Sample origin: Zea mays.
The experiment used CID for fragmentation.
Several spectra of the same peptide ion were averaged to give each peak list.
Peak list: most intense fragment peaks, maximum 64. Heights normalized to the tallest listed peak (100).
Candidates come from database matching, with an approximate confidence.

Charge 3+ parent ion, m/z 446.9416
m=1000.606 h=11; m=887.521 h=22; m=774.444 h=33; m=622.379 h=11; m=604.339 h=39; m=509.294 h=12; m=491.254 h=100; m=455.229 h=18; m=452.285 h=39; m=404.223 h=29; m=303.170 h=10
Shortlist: {"GIPAILGIISTQR": "confident"}
Formula: C60H107N17O17
Matched intensity: 88%
Matched peaks: 404.223: y3; 452.285: b5; 491.254: y4; 604.339: y5; 622.379: b7; 774.444: y7; 887.521: y8; 1000.606: y9